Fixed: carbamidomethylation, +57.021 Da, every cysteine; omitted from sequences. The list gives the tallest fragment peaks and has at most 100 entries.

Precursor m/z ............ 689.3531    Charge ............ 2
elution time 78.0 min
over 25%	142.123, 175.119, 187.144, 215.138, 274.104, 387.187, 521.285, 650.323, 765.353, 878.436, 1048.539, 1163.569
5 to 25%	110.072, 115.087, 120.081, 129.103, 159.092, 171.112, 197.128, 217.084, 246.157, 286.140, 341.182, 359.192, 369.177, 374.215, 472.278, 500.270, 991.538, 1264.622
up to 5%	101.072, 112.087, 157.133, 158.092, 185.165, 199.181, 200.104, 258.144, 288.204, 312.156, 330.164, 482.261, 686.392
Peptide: ITDGLLDEFGAAR
Probability correct: 0.99
Alternative assignments: none
Modifications: none
Monoisotopic mass: 1376.6936 Da
Precursor mass error: -1.4 ppm
Matched intensity: 84%
Bonds covered: 11 of 12
Protein match: Alpha-ketoacid dehydrogenase subunit beta (NMQ05_09280, A0ACD4B147)
Residues: 40-52
Measured neutral mass: 1376.692 Da
Fragment assignments:
- immonium R-17, 112.09
- immonium F, 120.08
- y1-17, 158.09
- int GL, 171.11
- y1, 175.12
- a2, 187.14
- b2-18, 197.13
- int GAA, 200.10
- b2, 215.14
- int TD, 217.08
- y2, 246.16
- int TDG, 274.10
- int DGL, 286.14
- b3-18, 312.16
- b3, 330.16
- a4, 359.19
- b4-18, 369.18
- y4, 374.22
- b4, 387.19
- a5, 472.28
- b5-18, 482.26
- b5, 500.27
- y5, 521.29
- y6, 650.32
- y7, 765.35
- y8, 878.44
- y10, 1048.54
- y11, 1163.57
- y12, 1264.62

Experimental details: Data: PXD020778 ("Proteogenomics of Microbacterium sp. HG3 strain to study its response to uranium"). The sample was taken from Microbacterium sp. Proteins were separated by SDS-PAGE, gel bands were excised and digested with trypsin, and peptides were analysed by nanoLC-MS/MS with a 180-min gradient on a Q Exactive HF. Experimental condition: strain: HG3. Digestion protease: trypsin. Instrument of acquisition: Q Exactive HF.